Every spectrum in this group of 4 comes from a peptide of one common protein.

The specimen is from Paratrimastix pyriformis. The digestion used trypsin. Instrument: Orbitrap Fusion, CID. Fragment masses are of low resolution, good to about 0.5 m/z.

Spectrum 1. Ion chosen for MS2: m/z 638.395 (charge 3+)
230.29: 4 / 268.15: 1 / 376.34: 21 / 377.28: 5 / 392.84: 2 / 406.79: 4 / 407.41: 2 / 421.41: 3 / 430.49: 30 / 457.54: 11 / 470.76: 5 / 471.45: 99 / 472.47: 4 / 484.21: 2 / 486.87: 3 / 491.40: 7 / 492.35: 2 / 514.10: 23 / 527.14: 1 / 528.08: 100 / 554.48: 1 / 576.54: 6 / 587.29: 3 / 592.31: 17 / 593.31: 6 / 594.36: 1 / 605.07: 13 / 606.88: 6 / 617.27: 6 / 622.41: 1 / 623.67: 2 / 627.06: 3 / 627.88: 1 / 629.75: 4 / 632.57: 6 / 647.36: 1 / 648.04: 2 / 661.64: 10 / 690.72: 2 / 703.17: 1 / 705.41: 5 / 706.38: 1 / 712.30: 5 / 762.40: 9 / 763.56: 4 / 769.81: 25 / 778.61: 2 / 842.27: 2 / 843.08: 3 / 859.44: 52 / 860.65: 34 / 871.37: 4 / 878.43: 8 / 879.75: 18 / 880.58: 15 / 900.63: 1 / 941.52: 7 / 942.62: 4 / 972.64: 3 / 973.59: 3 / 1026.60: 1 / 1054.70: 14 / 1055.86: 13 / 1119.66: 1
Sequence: [+229.1629]-K[+229.1629]GPAEIPGLTDK[+229.1629] 0.99
Fragment assignments: 376.34 y1, 491.40 y2, 592.31 y3, 705.41 y4, 762.40 y5, 859.44 y6, 430.49 y6^2+, 972.64 y7, 486.87 y7^2+, 406.79 b4^2+, 941.52 b5, 471.45 b5^2+, 1054.70 b6, 528.08 b6^2+, 576.54 b7^2+, 605.07 b8^2+, 661.64 b9^2+, 769.81 b11^2+, 377.28 y1 13C, 492.35 y2 13C, 593.31 y3 13C, 706.38 y4 13C, 763.56 y5 13C, 942.62 b5 13C

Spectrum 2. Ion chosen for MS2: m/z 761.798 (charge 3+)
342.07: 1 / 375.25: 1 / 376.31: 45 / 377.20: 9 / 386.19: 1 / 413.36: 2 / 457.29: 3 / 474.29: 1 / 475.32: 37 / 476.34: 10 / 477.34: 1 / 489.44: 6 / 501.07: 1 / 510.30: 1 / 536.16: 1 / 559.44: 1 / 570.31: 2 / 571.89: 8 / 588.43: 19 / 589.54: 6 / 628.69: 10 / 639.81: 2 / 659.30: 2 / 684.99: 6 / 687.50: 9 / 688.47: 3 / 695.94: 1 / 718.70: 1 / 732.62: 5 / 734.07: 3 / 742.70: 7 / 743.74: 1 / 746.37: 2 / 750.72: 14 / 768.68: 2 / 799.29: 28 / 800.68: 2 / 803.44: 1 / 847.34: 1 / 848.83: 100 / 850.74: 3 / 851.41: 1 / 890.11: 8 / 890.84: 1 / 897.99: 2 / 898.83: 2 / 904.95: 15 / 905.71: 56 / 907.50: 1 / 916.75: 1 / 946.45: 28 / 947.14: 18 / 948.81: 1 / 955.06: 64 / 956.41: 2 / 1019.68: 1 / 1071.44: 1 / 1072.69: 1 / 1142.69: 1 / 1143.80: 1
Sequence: [+229.1629]-GC[+57.0215]IVSPDIAILDLVLVK[+229.1629] 0.99
Fragment assignments: 376.31 y1, 475.32 y2, 588.43 y3, 687.50 y4, 628.69 b10^2+, 684.99 b11^2+, 742.70 b12^2+, 799.29 b13^2+, 848.83 b14^2+, 904.95 b15^2+, 457.29 y2-18, 377.20 y1 13C, 476.34 y2 13C, 589.54 y3 13C, 688.47 y4 13C

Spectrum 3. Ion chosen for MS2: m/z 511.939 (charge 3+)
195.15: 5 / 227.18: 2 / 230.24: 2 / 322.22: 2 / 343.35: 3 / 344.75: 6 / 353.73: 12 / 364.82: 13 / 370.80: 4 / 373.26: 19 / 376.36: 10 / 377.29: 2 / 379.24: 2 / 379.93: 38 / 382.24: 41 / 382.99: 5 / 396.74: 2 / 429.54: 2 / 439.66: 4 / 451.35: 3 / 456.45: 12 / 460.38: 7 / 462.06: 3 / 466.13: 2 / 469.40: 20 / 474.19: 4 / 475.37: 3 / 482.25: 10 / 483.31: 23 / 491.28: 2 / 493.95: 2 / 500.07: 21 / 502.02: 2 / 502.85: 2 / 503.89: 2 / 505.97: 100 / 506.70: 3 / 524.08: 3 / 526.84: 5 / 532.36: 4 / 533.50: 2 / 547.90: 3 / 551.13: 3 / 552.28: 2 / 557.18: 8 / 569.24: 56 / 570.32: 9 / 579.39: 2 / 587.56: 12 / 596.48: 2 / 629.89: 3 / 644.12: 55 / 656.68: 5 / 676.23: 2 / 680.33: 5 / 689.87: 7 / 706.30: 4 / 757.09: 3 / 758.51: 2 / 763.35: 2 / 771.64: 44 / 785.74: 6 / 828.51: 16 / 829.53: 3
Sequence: [+229.1629]-LLLSDGHSC[+57.0215]FR 0.99
Fragment assignments: 322.22 y2, 482.25 y3, 569.24 y4, 706.30 y5, 353.73 y5^2+, 763.35 y6, 382.24 y6^2+, 439.66 y7^2+, 343.35 b1, 456.45 b2, 771.64 b5, 828.51 b6, 526.84 b8^2+, 680.33 b10^2+, 373.26 y6-18^2+, 587.56 y10-18^2+, 483.31 y8^2+ or b7^2+, 505.97 precursor-18^3+, 570.32 y4 13C, 829.53 b6 13C

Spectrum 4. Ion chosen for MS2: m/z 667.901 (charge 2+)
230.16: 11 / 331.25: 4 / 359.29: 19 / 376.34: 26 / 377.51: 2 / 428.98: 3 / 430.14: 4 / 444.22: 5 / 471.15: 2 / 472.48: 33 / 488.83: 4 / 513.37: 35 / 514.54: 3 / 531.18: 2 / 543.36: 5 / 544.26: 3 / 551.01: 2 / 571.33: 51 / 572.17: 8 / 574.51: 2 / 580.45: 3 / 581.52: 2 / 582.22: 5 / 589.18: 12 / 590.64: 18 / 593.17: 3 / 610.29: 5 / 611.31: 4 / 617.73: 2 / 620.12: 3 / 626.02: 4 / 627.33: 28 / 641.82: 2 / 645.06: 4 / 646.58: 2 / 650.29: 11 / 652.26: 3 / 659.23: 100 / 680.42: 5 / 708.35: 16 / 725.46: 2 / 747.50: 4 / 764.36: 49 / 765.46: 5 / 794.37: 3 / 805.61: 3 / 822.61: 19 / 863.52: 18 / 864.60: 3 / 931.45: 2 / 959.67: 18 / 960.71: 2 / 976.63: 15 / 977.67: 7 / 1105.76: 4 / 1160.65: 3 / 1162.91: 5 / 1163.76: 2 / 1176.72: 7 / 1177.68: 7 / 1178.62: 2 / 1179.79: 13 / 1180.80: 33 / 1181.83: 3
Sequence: [+229.1629]-ELVHNHK[+229.1629] 0.99
Fragment assignments: 376.34 y1, 513.37 y2, 627.33 y3, 764.36 y4, 863.52 y5, 976.63 y6, 488.83 y6^2+, 359.29 b1, 472.48 b2, 571.33 b3, 708.35 b4, 822.61 b5, 610.29 y3-17, 747.50 y4-17, 805.61 b5-17, 331.25 a1, 444.22 a2, 543.36 a3, 680.42 a4, 959.67 b6 or y6-17, 659.23 precursor-18^2+, 377.51 y1 13C, 514.54 y2 13C, 572.17 b3 13C, 765.46 y4 13C, 864.60 y5 13C, 977.67 y6 13C

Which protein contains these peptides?
40S ribosomal protein S6 (PAPYR_10162, A0ABQ8UC79).

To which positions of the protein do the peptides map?
LLLSDGHSCFR (75-85), GCIVSPDIAILDLVLVK (99-115), KGPAEIPGLTDK (116-127), ELVHNHK (207-213).

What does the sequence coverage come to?
They cover 47 of 234 residues (20%).